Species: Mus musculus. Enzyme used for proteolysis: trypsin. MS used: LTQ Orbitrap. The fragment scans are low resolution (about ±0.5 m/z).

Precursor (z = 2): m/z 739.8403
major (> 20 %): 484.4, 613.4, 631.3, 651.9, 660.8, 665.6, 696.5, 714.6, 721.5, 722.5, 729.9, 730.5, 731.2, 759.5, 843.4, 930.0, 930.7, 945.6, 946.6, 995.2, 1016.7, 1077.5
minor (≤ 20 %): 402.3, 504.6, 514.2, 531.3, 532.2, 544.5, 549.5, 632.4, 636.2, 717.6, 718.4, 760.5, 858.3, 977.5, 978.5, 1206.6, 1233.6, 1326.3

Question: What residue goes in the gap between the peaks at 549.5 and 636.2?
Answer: Gap: 86.7 | Match: serine (S) | Residue mass: 87.0

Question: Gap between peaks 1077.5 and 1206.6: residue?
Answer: gap=129.1; residue=glutamate (E); residue mass=129.0

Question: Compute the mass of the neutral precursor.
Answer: M = (m/z − 1.00728) × 2 = 1477.666 Da.

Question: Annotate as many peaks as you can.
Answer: 730.5 -> precursor-H2O^2+ | 930.7 -> y8 | 1077.5 -> y9 | 660.8 -> y11^2+ | 714.6 -> y6 | 696.5 -> y12^2+ or y6-H2O | 484.4 -> y4 | 843.4 -> y7 | 613.4 -> y5 | 995.2 -> b9 | 402.3 -> b4 | 978.5 -> b9-NH3 | 549.5 -> b5 | 532.2 -> b5-NH3 | 1206.6 -> y10 | 977.5 -> b9-H2O | 531.3 -> b5-H2O | 636.2 -> b6

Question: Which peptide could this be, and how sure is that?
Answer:
- SANEFSETESMLK(+6) [firm, 99%]

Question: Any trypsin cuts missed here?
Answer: No missed cleavages.

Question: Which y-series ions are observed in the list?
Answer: y4, y5, y6, y7, y8, y9, y10 and y11.